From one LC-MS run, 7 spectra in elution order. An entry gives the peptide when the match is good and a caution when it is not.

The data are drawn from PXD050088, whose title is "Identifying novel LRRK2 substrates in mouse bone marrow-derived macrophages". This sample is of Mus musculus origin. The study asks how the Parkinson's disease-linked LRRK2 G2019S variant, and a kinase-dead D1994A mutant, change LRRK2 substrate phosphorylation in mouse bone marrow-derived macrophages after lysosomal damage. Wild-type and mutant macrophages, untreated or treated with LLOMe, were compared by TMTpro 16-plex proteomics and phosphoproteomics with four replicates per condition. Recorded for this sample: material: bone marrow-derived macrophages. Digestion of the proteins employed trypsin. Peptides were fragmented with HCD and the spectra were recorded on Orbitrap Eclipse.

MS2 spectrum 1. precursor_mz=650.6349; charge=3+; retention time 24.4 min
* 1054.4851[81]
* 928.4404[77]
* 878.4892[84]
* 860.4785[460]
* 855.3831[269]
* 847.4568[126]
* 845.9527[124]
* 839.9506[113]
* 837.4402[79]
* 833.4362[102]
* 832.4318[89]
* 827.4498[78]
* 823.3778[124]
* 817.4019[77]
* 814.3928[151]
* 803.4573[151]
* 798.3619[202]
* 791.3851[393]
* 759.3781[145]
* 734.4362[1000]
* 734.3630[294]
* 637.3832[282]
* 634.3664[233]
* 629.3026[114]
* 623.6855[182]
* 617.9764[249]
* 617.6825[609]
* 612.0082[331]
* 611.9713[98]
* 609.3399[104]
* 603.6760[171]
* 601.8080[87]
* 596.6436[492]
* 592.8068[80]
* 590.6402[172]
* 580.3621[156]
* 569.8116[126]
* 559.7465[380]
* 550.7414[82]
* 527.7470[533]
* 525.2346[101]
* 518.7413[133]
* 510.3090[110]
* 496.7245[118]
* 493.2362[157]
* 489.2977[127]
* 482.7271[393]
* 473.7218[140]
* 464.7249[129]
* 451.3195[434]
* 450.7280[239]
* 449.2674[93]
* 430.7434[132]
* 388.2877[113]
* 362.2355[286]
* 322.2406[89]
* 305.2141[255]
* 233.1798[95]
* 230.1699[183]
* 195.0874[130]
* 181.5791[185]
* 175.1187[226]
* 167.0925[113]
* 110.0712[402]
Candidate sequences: {"[TMTpro]-GSM[Oxidation]S[Phospho]N[Deamidated]GHGSPGEK[TMTpro]": "50%"}
Assigned peaks:
ion	m/z
Imm-H	110.07
tag ion	305.21
b1	362.24
y6-H2O++	430.74
b2	449.27
y1	451.32
b9-H3PO4++	559.75
y2	580.36
precursor-H3PO4+++	617.98
precursor-CH4SO+++	629.30
y3	637.38
y4	734.44
y5-H2O	803.46
y6-H2O	860.48
y6	878.49

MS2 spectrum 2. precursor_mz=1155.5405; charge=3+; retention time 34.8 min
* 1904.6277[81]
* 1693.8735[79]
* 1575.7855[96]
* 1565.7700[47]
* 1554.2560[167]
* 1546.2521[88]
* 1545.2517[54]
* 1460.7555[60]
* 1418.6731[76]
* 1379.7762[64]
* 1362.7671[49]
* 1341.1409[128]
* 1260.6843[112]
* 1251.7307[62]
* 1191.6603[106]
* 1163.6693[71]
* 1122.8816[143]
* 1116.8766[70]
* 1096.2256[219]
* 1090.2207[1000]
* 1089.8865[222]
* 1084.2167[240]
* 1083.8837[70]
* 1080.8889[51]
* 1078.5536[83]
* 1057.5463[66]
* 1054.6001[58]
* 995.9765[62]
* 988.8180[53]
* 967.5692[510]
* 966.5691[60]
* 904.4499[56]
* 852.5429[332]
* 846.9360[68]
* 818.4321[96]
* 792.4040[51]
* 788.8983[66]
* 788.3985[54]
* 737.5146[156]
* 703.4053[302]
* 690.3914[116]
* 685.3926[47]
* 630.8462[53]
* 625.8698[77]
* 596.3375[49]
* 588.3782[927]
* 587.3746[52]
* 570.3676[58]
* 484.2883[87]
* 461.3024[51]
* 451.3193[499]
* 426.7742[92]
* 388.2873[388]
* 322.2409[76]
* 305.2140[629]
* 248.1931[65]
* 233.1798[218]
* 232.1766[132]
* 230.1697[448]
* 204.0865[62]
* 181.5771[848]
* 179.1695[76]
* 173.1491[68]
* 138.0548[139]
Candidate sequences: {"[TMTpro]-K[TMTpro]DDSHS[Phospho]AEDS[Phospho]EDEK[TMTpro]DDHK[TMTpro] isolated at M+1": "99%"}
Assigned peaks:
ion	m/z
tag ion	305.21
b2++	426.77
y1	451.32
b3++	484.29
y2-H2O	570.37
y2	588.38
b5++	596.34
y5++	625.87
b6-H3PO4++	630.85
y3-H2O	685.39
y6++	690.39
y3	703.41
b1	737.51
b9-H3PO4++	788.40
b9-H3PO4++ iso1	788.90
DEK[TMTpro]D internal	792.40
y4	818.43
y9-H3PO4++	846.94
b2	852.54
y10-H3PO4++	904.45
b3	967.57
b4	1054.60
a5	1163.67
b5	1191.66
b6-H3PO4	1260.68
y6	1379.78
b8-H3PO4	1460.76
b9-H3PO4	1575.79

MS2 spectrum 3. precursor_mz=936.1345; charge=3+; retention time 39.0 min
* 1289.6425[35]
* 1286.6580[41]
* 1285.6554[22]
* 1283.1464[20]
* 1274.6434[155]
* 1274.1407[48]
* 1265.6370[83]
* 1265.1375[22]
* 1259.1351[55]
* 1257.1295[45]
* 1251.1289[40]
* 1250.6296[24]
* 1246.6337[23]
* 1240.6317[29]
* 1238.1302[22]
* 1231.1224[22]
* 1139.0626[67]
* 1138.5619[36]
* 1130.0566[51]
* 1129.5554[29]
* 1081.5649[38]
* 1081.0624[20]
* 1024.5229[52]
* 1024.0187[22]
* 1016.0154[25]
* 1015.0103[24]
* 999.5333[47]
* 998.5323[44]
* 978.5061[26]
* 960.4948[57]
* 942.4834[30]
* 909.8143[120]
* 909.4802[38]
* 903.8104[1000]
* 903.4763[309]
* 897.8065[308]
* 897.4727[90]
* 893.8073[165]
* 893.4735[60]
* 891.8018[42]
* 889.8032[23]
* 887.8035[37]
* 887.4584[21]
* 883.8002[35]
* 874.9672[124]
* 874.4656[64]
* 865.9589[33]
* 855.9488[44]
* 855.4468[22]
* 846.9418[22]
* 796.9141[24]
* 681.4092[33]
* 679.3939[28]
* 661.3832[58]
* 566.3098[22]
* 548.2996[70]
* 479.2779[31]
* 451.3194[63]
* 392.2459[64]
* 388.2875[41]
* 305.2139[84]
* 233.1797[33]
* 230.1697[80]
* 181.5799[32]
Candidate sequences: {"[TMTpro]-SSSLPS[Phospho]DRGPPARDSTETEK[TMTpro] isolated at M+1": "85%"}
Assigned peaks:
ion	m/z
tag ion	305.21
b1	392.25
y1	451.32
b2	479.28
b3-H2O	548.30
b3	566.31
b4-H2O	661.38
b4	679.39
y3	681.41
b14-H3PO4++	855.45
b14-H3PO4++ iso1	855.95
y13-NH3++	865.96
y13++	874.47
y13++ iso1	874.97
b7-H3PO4	960.49
y6	998.53
y6 iso1	999.53
y16-H3PO4++	1015.01

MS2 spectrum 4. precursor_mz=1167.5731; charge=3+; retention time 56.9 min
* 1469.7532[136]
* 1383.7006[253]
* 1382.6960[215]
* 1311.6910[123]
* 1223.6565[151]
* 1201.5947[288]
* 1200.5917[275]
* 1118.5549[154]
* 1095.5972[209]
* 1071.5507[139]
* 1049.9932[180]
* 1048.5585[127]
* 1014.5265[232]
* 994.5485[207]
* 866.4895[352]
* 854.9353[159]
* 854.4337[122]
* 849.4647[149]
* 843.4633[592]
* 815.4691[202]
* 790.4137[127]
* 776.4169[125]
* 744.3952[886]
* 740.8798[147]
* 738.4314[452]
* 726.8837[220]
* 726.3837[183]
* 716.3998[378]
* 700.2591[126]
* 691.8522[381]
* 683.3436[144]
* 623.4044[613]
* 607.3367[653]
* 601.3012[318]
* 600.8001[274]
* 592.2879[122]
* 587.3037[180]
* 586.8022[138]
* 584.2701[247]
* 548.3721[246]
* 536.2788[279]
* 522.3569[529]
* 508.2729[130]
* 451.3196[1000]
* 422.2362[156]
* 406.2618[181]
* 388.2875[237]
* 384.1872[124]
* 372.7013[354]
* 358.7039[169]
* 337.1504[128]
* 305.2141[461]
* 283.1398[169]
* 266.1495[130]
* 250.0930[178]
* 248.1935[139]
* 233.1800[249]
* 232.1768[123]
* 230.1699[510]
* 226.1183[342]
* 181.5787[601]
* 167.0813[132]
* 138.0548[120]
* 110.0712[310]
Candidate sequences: {"[TMTpro]-TSNHVGNGEIS[Phospho]PVEPQGTSGATQQDTAK[TMTpro] isolated at M+2": "99%"}
Assigned peaks:
ion	m/z
Imm-H	110.07
PQ internal	226.12
PQG internal	283.14
tag ion	305.21
b4++	372.70
PQGT internal	384.19
b1	406.26
b5++	422.24
y1	451.32
y2	522.36
b8++	536.28
b9-NH3++	592.29
b9++	600.80
b9++ iso1	601.30
b3	607.34
y3	623.40
b11-H3PO4++	691.85
a4	716.40
b4-H2O	726.38
y4	738.43
b4	744.40
a5	815.47
b5	843.46
y5-NH3	849.46
b14-H3PO4++	854.43
b14-H3PO4++ iso1	854.94
y5	866.49
y6	994.55
b7	1014.53
b8	1071.55
y7	1095.60
b9	1200.59
b9 iso1	1201.59
y9	1223.66
b11-H3PO4	1382.70
b11-H3PO4 iso1	1383.70

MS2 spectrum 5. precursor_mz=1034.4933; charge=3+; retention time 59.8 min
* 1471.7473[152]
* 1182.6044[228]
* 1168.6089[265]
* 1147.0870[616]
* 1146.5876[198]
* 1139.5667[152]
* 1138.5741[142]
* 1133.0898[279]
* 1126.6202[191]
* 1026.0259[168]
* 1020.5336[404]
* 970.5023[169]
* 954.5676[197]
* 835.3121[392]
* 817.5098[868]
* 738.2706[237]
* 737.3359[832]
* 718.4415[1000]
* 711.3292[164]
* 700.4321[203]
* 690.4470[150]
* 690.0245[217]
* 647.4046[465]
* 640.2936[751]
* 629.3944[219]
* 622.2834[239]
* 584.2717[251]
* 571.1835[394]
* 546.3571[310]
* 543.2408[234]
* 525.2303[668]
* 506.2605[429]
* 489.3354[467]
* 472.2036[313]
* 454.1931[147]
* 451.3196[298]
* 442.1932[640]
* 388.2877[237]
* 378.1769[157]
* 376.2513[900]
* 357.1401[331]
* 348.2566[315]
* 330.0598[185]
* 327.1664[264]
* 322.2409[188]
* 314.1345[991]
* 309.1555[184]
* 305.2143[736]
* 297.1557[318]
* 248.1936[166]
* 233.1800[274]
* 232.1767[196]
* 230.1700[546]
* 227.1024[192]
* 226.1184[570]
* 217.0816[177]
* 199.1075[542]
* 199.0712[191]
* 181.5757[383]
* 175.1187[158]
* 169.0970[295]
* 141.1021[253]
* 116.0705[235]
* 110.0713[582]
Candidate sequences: {"[TMTpro]-ALGTAVHGDTAGDRPGASQPQAPAGTDT[Phospho]P isolated at M+1": "98%"}
Assigned peaks:
ion	m/z
Imm-H	110.07
y1	116.07
AP-CO internal	141.10
AP internal	169.10
DT-H2O internal	199.07
y2-H3PO4	199.11
DT internal	217.08
QP internal	226.12
PQA internal	297.16
tag ion	305.21
y3-H3PO4	314.13
PAGT internal	327.17
a1	348.26
b1	376.25
PAGTD internal	442.19
y5-H3PO4	472.20
b2	489.34
y6-H3PO4	543.24
b3	546.36
b4-H2O	629.39
y7-H3PO4	640.29
b4	647.40
a5	690.45
b5-H2O	700.43
y8-H3PO4	711.33
b5	718.44
y7	738.27
b6	817.51
b7	954.57
b9	1126.62
b21++	1146.59
b21++ iso1	1147.09

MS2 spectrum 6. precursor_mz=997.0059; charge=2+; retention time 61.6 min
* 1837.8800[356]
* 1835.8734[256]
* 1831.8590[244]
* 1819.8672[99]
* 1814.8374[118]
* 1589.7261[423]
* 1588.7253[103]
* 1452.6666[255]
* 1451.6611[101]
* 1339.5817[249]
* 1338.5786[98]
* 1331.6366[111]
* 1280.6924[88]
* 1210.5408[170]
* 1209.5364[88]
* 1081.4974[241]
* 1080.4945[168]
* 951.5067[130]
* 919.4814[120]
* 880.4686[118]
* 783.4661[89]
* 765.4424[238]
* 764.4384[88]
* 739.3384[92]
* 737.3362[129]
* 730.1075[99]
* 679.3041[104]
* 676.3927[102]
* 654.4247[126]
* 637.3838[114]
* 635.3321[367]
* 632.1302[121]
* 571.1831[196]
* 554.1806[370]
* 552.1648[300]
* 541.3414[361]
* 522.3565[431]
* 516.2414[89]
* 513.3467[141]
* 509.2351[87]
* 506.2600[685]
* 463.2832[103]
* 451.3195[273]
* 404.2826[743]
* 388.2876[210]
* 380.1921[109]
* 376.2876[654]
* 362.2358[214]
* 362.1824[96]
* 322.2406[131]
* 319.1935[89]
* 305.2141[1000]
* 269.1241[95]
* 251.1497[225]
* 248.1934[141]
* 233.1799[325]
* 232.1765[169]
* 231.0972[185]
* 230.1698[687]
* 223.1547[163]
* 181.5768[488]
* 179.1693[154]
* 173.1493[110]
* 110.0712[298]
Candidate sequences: {"[TMTpro]-VHIEFT[Phospho]EGEDK[TMTpro] isolated at M+1": "98%"}
Assigned peaks:
ion	m/z
Imm-H	110.07
tag ion	305.21
HIE-H2O internal	362.18
a1	376.29
HIE internal	380.19
b1	404.28
y1	451.32
a2	513.35
b2	541.34
b3	654.42
b4	783.47
y7	1209.54
y7 iso1	1210.54
y8	1338.58
y8 iso1	1339.58
y9	1451.66
y9 iso1	1452.67
y10	1588.73
y10 iso1	1589.73

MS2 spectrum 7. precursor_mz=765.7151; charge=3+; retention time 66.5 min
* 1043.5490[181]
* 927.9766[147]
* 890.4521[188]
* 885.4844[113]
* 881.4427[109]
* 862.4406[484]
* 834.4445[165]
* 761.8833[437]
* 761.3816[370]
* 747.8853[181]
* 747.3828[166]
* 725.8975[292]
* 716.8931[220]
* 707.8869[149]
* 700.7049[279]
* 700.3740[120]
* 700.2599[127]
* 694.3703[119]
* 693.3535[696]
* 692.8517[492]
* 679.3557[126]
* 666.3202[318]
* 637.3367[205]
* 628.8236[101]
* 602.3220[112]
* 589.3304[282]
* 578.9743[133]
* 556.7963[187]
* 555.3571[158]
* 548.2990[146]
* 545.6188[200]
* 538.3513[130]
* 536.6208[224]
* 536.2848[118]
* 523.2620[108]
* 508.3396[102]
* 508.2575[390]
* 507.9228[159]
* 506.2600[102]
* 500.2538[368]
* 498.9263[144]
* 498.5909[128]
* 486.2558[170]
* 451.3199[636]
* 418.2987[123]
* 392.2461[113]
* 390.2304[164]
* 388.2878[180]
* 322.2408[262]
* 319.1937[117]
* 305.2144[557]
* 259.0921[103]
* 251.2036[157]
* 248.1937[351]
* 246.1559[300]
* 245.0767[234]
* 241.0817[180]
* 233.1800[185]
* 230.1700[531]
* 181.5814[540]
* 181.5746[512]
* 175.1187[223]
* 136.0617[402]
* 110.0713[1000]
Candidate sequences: {"[TMTpro]-C[Carbamidomethyl]GSGPVHISGQHLVAVEED": "55%"}
Assigned peaks:
ion	m/z
Imm-H	110.07
y2-H2O	245.08
tag ion	305.21
b7++	500.25
b8++	556.80
b10++	628.82
b4	666.32
b11++	692.85
b11++ iso1	693.35
b12++	761.38
b12++ iso1	761.88
a6	834.44
b6	862.44